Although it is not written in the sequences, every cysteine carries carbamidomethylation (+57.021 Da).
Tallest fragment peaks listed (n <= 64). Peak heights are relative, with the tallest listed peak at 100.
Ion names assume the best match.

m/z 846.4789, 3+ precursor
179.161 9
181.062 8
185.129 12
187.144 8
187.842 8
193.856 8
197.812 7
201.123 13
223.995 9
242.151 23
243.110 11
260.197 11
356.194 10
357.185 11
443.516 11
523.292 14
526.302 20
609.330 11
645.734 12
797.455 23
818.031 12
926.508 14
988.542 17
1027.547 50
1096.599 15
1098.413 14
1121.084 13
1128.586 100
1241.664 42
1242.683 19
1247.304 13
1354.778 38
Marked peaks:
260.197,y2 +IK
526.302,y4 +HE
926.508,y8
1027.547,y9 +T
1128.586,y10 +T
1241.664,y11 +L
1354.778,y12 +L
185.129,b2 +IA
797.455,b8
523.292,b5-NH3
201.123,internal-SL
242.151,internal-LQ
243.110,internal-QN
356.194,internal-LQN
Best candidate: IALQNAVSVSSLLLTTEATVHEIK (90%)
Calculated mass: 2536.4112 Da; Bonds covered: 9 of 23; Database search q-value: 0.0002; Species: Helicobacter pylori

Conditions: Conditions of this sample: organism: Helicobacter pylori. enzyme=trypsin.